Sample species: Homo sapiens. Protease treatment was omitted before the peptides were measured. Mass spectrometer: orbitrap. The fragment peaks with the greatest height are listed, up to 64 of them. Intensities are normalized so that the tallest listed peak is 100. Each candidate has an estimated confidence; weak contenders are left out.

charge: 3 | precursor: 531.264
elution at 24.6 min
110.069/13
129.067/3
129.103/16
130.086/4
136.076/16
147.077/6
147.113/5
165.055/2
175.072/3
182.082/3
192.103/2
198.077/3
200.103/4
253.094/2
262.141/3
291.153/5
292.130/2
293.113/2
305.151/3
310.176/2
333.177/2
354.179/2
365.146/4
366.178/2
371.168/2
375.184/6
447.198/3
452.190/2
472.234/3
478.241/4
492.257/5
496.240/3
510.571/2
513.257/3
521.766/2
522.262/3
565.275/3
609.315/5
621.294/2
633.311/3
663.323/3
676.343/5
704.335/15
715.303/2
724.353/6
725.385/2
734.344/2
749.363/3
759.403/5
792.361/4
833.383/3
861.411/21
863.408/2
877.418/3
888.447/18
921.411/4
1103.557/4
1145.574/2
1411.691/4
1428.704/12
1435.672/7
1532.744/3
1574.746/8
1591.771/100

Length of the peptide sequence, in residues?
Number of residues: 12.

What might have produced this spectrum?
  RSFSPEERRHQY, probability 0.99

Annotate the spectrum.
1591.771 -> precursor, 888.447 -> y6, 136.076 -> Imm-Y, 704.335 -> b6, 110.069 -> Imm-H, 1435.672 -> y11, 676.343 -> a6, 759.403 -> y5, 478.241 -> b4, 833.383 -> b7, 182.082 -> y1, 447.198 -> y3, 633.311 -> b10-NH3++, 292.130 -> y2-H2O, 1145.574 -> b9, 293.113 -> y2-NH3